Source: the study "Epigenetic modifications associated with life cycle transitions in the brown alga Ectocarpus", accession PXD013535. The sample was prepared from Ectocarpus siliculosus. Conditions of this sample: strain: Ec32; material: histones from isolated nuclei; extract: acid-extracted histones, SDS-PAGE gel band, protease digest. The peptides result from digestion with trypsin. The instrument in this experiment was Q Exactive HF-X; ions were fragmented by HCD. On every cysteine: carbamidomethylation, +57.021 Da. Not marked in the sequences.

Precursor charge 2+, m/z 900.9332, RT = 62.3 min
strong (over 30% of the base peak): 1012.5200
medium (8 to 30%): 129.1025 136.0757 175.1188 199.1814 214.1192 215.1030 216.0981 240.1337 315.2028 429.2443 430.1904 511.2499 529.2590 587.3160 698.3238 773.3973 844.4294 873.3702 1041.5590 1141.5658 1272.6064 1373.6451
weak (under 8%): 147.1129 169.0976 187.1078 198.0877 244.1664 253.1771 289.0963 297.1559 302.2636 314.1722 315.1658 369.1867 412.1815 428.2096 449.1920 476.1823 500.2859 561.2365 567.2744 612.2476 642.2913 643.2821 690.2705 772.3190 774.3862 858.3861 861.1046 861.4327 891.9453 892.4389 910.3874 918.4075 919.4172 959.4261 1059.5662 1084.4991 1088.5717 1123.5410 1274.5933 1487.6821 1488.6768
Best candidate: VDVNTMEPAAWSANPAK
P(correct): 0.99
Formula: C78H121N21O26S
Theoretical neutral mass: 1799.8512 Da
Error: +0.3 ppm
Matched intensity: 68%
Cleavages seen: 13 of 16
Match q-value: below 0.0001
From protein: Uncharacterized protein (Esi_0430_0005, D8LN90)
Position in protein: 169-185
Taxon: Ectocarpus siliculosus
Measured neutral mass: 1799.852 Da
Order not fixed by the main ion series: V1-D2, P8-A9, P15-A16
Assigned peaks: 147.11 = y1 | 315.20 = y3 | 429.24 = y4 | 500.29 = y5 | 587.32 = y6 | 773.40 = y7 | 844.43 = y8 | 1012.52 = y10 | 1141.57 = y11 | 1272.61 = y12 | 1373.65 = y13 | 1487.68 = y14 | 215.10 = b2 | 314.17 = b3 | 428.21 = b4 | 529.26 = b5 | 129.10 = y1-H2O | 1123.54 = y11-H2O | 511.25 = b5-H2O | 642.29 = b6-H2O | 643.28 = b6-NH3 | 772.32 = b7-NH3 | 187.11 = a2 | 169.10 = internal-PA | 198.09 = internal-NT-H2O | 214.12 = internal-VN | 216.10 = internal-NT | 240.13 = internal-PAA | 297.16 = internal-VNT-H2O | 315.17 = internal-VNT | 430.19 = internal-DVNT | 476.18 = internal-NTME | 1488.68 = y14 M+1